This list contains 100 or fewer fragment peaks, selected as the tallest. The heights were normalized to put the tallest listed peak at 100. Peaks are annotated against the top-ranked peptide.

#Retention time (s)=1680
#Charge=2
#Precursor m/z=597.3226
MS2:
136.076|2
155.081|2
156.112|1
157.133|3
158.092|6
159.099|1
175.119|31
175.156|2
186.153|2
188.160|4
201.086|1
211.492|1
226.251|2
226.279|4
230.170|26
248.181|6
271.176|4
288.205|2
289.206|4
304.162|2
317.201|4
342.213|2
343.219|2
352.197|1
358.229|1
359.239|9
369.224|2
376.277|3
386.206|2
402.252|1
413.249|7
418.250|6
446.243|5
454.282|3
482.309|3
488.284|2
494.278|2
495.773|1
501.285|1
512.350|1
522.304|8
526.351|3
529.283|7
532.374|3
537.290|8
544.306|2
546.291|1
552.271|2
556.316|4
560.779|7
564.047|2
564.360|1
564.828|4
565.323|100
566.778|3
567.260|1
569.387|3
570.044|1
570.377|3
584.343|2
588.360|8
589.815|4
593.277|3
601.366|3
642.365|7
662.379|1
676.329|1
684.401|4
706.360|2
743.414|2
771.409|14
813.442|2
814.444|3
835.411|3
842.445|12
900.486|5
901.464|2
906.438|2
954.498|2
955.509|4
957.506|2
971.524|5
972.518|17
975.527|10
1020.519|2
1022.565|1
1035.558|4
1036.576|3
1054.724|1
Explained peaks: {"175.119": "y_1", "288.205": "y_2", "359.239": "y_3", "488.284": "y_4", "601.366": "y_5", "317.201": "b_1", "446.243": "b_2", "593.277": "b_3", "706.360": "b_4", "835.411": "b_5", "906.438": "b_6", "158.092": "y_1-NH3", "271.176": "y_2-NH3", "342.213": "y_3-NH3", "584.343": "y_5-NH3", "684.401": "y_6-CH4SO", "813.442": "y_7-CH4SO", "529.283": "b_3-CH4SO", "642.365": "b_4-CH4SO", "771.409": "b_5-CH4SO", "842.445": "b_6-CH4SO", "289.206": "a_1", "418.250": "a_2", "565.323": "precursor-CH4SO++", "230.170": "intact tag"}
Shortlist:
  [+229.1629]-SEM[+15.9949]IEAIR	0.99
Formula: C47[13C]4H89N12[15N]O17S; Intensity explained: 57%; Bond coverage: 7 of 7; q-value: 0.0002; Taxon: Homo sapiens; Residues whose order the peaks leave open: none

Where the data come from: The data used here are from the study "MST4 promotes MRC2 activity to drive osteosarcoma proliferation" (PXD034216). The material is from Homo sapiens. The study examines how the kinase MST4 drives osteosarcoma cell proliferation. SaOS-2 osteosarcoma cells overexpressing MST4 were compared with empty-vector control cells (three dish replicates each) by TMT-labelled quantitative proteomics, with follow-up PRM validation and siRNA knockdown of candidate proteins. Conditions of this sample: strain: SaOS-2; material: osteosarcoma cells; tmt mix: MST4 overexpression and empty vector control, three replicates each. Protein digestion was performed with trypsin. Acquisition details: instrument Orbitrap Fusion, fragmentation HCD.